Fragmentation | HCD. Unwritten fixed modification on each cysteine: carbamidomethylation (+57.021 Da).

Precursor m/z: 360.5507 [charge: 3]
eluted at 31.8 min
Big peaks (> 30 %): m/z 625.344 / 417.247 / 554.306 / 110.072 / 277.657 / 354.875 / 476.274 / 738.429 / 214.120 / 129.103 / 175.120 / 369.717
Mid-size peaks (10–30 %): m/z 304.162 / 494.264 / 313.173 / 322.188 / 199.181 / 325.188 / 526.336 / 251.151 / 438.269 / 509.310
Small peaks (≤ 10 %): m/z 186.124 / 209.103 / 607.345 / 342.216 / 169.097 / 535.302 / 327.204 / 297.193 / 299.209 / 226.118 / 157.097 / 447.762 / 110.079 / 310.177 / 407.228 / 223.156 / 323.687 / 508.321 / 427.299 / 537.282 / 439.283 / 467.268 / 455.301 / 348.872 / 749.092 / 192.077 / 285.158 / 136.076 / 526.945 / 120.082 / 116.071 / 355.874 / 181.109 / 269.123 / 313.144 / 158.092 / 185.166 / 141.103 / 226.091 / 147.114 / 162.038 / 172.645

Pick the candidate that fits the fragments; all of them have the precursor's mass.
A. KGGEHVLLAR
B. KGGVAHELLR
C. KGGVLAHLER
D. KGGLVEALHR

The answer is C, KGGVLAHLER. Ion matches (b and y): 4 for A, 7 for B, 15 for C and 7 for D.

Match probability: 99%
Identified fragments: 110.072 (imm H), 129.103 (internal GV-CO), 157.097 (internal GV), 158.092 (y1-NH3), 169.097 (b2-NH3), 175.120 (y1), 181.109 (internal AH-CO), 186.124 (b2), 209.103 (internal AH), 214.120 (internal GGV), 223.156 (internal HL-CO), 226.118 (b3-NH3), 251.151 (internal HL), 277.657 (y4²⁺), 304.162 (y2), 313.173 (y5²⁺), 322.188 (internal LAH), 323.687 (b7-NH3²⁺), 325.188 (b4-NH3), 327.204 (internal GGVL), 342.216 (b4), 354.875 (precursor-NH3³⁺), 369.717 (y6²⁺), 417.247 (y3), 438.269 (b5-NH3), 447.762 (y8²⁺), 455.301 (b5), 467.268 (y9-H2O²⁺), 476.274 (y9²⁺), 508.321 (b6-H2O), 509.310 (b6-NH3), 526.336 (b6), 537.282 (y4-NH3), 554.306 (y4), 625.344 (y5), 738.429 (y6)